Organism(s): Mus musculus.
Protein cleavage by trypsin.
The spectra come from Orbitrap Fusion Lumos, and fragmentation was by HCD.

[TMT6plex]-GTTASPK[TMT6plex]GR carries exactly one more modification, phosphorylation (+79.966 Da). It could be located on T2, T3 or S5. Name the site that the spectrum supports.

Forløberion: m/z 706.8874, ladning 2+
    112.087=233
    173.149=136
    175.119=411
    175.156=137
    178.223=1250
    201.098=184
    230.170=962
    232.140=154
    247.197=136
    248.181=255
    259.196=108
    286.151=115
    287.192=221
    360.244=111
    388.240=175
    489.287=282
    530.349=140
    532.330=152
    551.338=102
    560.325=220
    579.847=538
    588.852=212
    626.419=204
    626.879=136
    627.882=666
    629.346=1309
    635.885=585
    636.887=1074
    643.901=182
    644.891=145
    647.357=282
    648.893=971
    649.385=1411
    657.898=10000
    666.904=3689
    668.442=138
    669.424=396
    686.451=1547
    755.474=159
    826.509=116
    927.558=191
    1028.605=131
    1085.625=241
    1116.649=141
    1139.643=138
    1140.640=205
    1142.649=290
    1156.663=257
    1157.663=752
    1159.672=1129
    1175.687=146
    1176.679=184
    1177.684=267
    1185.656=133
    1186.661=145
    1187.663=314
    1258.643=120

Looking at b3 at 489.287 and b4 at 560.325, the match is with S5, not with T3. The modification must be on S5, not on T2, to fit b2 at 388.240, b3 at 489.287 and b4 at 560.325. S5 carries the modification: [TMT6plex]-GTTAS[Phospho]PK[TMT6plex]GR.

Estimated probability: 99%
Ion assignments: 175.119 y1 | 232.140 y2 | 686.451 y4 | 287.192 b1 | 388.240 b2 | 489.287 b3 | 560.325 b4 | 668.442 y4-H2O | 669.424 y4-NH3 | 755.474 y5-H3PO4 | 826.509 y6-H3PO4 | 927.558 y7-H3PO4 | 1028.605 y8-H3PO4 | 629.346 b5-H3PO4 | 259.196 a1 | 360.244 a2 | 532.330 a4 | 657.898 p-H3PO4^2 | 112.087 immonium R-NH3 | 230.170 intact tag